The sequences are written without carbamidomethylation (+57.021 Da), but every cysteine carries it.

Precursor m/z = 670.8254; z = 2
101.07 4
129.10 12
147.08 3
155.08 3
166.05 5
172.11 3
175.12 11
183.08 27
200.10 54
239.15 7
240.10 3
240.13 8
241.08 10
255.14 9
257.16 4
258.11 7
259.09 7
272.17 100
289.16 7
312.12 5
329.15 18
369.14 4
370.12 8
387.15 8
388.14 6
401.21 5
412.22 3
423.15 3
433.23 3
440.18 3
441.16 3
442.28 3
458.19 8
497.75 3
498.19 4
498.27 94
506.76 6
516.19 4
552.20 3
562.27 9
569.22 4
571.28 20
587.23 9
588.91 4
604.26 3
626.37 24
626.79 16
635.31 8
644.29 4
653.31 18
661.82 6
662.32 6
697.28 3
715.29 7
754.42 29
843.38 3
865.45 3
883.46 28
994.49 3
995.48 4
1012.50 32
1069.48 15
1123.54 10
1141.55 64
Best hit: AQEEEQKPEPR, 99%
Monoisotopic mass: 1339.6368 Da
Error: -0.4 ppm
Share of listed intensity explained: 86%
Backbone bonds with an ion: 10 of 10
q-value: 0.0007
From protein: Sodium-dependent phosphate transport protein 2A (Slc34a1, Q60825)
Measured neutral mass: 1339.636 Da
Cleavage: one end was not made by the enzyme
Identified fragments:
101.07 4 Q immonium
129.10 12 unassigned
147.08 3 unassigned
155.08 3 unassigned
166.05 5 unassigned
172.11 3 a2+
175.12 11 y1+
183.08 27 b2-NH3+
200.10 54 b2+
239.15 7 unassigned
240.10 3 int. QE-H2O
240.13 8 unassigned
241.08 10 int. EE-H2O
255.14 9 y2-NH3+
257.16 4 int. QK
258.11 7 int. QE
259.09 7 int. EE
272.17 100 y2+
289.16 7 unassigned
312.12 5 b3-NH3+
329.15 18 b3+
369.14 4 int. QEE-H2O
370.12 8 int. EEE-H2O
387.15 8 int. QEE
388.14 6 int. EEE
401.21 5 y3+
412.22 3 unassigned
423.15 3 unassigned
433.23 3 y7-H2O++
440.18 3 b4-H2O+
441.16 3 b4-NH3+
442.28 3 unassigned
458.19 8 b4+
497.75 3 y8-H2O++
498.19 4 unassigned
498.27 94 y4+
506.76 6 y8++
516.19 4 int. QEEE
552.20 3 unassigned
562.27 9 y9-H2O++
569.22 4 b5-H2O+
571.28 20 y9++
587.23 9 b5+
588.91 4 unassigned
604.26 3 unassigned
626.37 24 unassigned
626.79 16 y10-NH3++
635.31 8 y10++
644.29 4 unassigned
653.31 18 unassigned
661.82 6 parent-H2O++
662.32 6 parent-NH3++
697.28 3 b6-H2O+
715.29 7 b6+
754.42 29 y6+
843.38 3 b7+
865.45 3 y7-H2O+
883.46 28 y7+
994.49 3 y8-H2O+
995.48 4 y8-NH3+
1012.50 32 y8+
1069.48 15 b9+
1123.54 10 y9-H2O+
1141.55 64 y9+

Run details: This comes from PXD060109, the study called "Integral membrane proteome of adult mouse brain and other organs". The biological source of the sample is Mus musculus. The sample: genotype: wild type; material: kidney; extract: integral membrane fraction (carbonate-extracted); time: adult. The enzyme used for digestion was trypsin.